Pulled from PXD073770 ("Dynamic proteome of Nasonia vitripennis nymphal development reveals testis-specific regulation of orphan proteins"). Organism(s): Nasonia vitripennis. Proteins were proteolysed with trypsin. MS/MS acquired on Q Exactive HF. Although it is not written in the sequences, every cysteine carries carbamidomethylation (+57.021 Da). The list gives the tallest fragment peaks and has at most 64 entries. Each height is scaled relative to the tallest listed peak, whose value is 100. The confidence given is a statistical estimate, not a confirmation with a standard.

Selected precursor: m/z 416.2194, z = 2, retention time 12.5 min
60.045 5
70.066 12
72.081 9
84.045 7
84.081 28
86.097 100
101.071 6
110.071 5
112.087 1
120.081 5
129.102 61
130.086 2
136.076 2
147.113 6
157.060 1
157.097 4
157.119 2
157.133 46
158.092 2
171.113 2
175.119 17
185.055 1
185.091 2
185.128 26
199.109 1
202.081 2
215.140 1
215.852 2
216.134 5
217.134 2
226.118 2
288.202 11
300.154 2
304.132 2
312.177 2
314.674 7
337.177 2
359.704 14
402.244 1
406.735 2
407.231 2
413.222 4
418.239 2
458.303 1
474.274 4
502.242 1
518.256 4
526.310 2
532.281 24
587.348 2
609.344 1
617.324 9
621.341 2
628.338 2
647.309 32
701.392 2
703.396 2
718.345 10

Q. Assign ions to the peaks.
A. 60.045 (immonium S); 72.081 (immonium V); 86.097 (immonium L/I); 112.087 (immonium R-17); 157.133 (a2); 158.092 (y1-17); 175.119 (y1); 185.128 (b2); 202.081 (internal SN); 300.154 (b3); 532.281 (y5); 647.309 (y6); 718.345 (y7)

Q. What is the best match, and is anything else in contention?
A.
1) LADGSNVR (probable)

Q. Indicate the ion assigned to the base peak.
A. Peak at m/z 86.097, assigned immonium L/I: the immonium ion of leucine or isoleucine.

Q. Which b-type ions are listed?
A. b2 and b3.

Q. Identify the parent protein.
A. NSFL1 cofactor p47 (100116785, A0A7M7G2F7), residues 319 to 326.

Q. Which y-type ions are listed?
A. y1, y5, y6 and y7.